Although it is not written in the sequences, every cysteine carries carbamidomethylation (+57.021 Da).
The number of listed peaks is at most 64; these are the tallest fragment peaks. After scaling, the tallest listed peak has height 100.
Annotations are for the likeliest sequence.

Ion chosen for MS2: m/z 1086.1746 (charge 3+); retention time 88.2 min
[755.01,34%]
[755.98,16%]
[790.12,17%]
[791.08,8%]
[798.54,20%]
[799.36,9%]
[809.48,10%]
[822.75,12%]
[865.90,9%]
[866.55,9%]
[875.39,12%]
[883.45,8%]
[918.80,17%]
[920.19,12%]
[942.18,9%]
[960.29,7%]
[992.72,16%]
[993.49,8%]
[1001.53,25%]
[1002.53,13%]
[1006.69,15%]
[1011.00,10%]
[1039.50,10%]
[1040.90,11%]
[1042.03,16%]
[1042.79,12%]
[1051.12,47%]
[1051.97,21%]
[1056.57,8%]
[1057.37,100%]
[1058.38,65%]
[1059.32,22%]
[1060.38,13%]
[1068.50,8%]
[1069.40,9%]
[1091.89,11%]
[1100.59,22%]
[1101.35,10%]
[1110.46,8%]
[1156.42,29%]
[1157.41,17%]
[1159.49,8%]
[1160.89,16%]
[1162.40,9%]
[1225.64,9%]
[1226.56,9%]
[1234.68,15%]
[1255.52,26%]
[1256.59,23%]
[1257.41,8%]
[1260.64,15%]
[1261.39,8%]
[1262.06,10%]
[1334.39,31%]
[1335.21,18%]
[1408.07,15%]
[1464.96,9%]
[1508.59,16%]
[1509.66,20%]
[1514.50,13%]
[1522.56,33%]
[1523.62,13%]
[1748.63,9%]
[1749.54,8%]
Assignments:
y6 790.12
y8 +GI 960.29
y9 +P 1057.37
y10 +V 1156.42
y11 +V 1255.52
y14 +PGV 1508.59
y14²⁺ 755.01
y15²⁺ +S 798.54
y21²⁺ 1160.89
y23²⁺ +AE 1260.64
y24²⁺ +F 1334.39
y25²⁺ +F 1408.07
y27²⁺ +DN 1522.56
b13 1514.50
b15 +FS 1748.63
b18²⁺ +PGV 1001.53
b19²⁺ +V 1051.12
b20²⁺ +V 1100.59
b15-H2O²⁺ 865.90
b19-H2O²⁺ 1042.03
y6 M+1 791.08
y9 M+1 1058.38
y10 M+1 1157.41
y11 M+1 1256.59
b15 M+1 1749.54
Sequences that fit:
1. NVDNFFAENEQLAFSPGVVVPGIYYSDDK with a sodium ion in place of a proton (+21.982 Da) (unlocalised)	very likely

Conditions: Cleavage enzyme: trypsin. The data were collected using CID fragmentation. Fragment m/z values are accurate only to about 0.5.